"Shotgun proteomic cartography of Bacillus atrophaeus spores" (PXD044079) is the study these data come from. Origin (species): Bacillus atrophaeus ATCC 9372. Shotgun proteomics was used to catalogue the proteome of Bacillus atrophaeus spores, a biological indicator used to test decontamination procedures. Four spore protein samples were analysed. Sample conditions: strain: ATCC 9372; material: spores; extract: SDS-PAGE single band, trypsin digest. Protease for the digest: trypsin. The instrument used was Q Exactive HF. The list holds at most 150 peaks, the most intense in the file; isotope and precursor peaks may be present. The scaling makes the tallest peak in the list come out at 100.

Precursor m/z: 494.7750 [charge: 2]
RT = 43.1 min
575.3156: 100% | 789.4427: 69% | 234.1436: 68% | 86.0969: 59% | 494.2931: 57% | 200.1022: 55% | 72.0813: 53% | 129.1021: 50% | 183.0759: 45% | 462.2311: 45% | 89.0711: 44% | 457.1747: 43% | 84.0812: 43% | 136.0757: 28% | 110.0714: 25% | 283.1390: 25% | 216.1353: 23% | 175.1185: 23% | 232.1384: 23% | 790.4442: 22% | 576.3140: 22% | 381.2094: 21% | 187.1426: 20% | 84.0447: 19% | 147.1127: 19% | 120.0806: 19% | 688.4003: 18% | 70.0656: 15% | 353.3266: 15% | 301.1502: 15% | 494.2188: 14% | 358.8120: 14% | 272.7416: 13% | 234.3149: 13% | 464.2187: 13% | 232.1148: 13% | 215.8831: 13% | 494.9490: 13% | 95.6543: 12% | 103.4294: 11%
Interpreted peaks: 175.1185 -> y1 +R, 232.1384 -> y2 +G, 462.2311 -> y4 +TE, 575.3156 -> y5 +L, 688.4003 -> y6 +I, 789.4427 -> y7 +T, 200.1022 -> b2 +AQ, 301.1502 -> b3 +T, 183.0759 -> b2-NH3, 283.1390 -> b3-H2O, 84.0447 -> immonium E-H2O, 86.0969 -> immonium L/I, 576.3140 -> y5 M+1, 790.4442 -> y7 M+1
Possible sequences:
* AQTILTEGR: firm
Modified residues: none
Elemental formula: C41H73N13O15
Calculated mass: 987.5349 Da
Cleavages seen: 6 of 8
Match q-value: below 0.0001
Protein's organism: Bacillus atrophaeus
Neutral mass: 987.535 Da
Order taken from the database: A1-Q2, T6-E7